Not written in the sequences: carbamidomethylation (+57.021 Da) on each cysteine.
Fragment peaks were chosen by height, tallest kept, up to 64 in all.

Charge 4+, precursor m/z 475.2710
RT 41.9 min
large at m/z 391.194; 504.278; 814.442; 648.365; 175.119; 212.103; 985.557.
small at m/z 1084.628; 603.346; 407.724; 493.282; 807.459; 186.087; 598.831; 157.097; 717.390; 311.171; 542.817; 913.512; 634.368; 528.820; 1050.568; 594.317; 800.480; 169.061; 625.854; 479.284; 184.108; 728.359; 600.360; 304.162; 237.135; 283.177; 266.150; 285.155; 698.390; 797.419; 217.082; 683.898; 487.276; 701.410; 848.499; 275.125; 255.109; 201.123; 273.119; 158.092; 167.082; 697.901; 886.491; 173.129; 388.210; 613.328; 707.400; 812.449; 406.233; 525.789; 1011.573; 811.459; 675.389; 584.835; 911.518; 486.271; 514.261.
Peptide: VGQSLLLHHVPNVLSER
Confidence: firm
Other candidates: none close
Elemental formula: C84H140N26O24
Monoisotopic mass: 1897.0534 Da
Precursor error: +0.8 ppm
Intensity explained: 80%
Observed mass: 1897.055 Da
Ions assigned: {"y1": 175.119, "y2": 304.162, "y3": 391.194, "y4": 504.278, "y5": 603.346, "y6": 717.390, "y7": 814.442, "y7^2": 407.724, "y8": 913.512, "y9": 1050.568, "y9^2": 525.789, "y10^2": 594.317, "y12^2": 707.400, "y14^2": 807.459, "b2": 157.097, "b3": 285.155, "b8": 848.499, "b9": 985.557, "b9^2": 493.282, "b10": 1084.628, "b10^2": 542.817, "b12^2": 648.365, "b13^2": 697.901, "y1-NH3": 158.092, "y4-H2O": 486.271, "y7-NH3": 797.419, "y12-H2O^2": 698.390, "SL-CO internal": 173.129, "PN-CO internal": 184.108, "GQ internal": 186.087, "SL internal": 201.123, "PN internal": 212.103, "SE internal": 217.082, "HV internal": 237.135, "GQS-H2O internal": 255.109, "GQS internal": 273.119, "HH internal": 275.125, "VPN internal": 311.171, "LHH internal": 388.210, "LHHV internal": 487.276}

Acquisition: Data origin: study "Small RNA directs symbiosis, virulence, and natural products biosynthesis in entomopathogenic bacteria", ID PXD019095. Material from Photorhabdus laumondii was analysed. The sample was digested using trypsin. Spectrometer: Q Exactive.